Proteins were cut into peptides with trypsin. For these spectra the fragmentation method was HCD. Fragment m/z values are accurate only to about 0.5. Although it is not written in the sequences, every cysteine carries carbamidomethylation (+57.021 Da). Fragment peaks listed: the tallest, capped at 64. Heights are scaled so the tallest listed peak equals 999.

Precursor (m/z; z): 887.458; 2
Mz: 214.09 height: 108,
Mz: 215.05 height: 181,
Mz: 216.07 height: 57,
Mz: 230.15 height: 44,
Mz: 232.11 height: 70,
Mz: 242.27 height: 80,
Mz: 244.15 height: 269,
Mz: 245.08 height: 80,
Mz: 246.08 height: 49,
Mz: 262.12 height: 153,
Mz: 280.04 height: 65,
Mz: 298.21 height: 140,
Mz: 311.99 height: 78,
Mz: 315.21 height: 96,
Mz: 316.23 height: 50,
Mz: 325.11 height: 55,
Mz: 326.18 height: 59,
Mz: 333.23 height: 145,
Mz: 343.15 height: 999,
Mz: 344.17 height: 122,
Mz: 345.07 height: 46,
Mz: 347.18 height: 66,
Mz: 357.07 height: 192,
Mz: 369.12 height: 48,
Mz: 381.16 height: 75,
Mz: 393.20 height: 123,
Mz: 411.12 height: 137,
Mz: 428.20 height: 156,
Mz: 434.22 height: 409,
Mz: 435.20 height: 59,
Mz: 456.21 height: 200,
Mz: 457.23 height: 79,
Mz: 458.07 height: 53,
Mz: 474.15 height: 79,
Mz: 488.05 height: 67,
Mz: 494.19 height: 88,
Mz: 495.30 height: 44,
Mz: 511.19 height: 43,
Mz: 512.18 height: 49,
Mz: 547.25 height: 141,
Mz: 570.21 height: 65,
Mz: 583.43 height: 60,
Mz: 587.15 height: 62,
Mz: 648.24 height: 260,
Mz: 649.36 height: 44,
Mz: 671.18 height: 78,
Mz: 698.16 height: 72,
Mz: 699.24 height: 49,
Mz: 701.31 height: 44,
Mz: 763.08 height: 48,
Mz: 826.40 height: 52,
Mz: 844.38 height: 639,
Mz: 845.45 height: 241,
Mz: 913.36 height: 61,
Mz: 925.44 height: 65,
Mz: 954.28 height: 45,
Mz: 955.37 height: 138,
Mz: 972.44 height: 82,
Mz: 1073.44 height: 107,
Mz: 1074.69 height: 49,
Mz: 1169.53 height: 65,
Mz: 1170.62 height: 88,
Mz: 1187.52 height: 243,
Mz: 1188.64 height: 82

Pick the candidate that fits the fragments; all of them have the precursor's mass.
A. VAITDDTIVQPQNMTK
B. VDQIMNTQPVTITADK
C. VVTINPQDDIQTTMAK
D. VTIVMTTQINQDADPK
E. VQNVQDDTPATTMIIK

B
Matching b and y ions: 0 for A, 14 for B, 1 for C, 1 for D and 2 for E.

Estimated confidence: firm, 99%
Matched peaks:
- b2, 215.05
- y2-H2O, 244.15
- y2, 262.12
- a3 or y3-H2O, 315.21
- b3-H2O, 325.11
- b3-NH3, 326.18
- y3, 333.23
- b3, 343.15
- a4, 428.20
- y4, 434.22
- y4 isotope, 435.20
- b4, 456.21
- b4 isotope, 457.23
- y5, 547.25
- b5-NH3, 570.21
- b5, 587.15
- y6, 648.24
- y6 isotope, 649.36
- b6, 701.31
- y8-H2O, 826.40
- y8, 844.38
- y8 isotope, 845.45
- b8-NH3, 913.36
- y9-NH3, 955.37
- y9, 972.44
- y10, 1073.44
- y11-H2O, 1169.53
- y11-NH3, 1170.62
- y11, 1187.52
- y11 isotope, 1188.64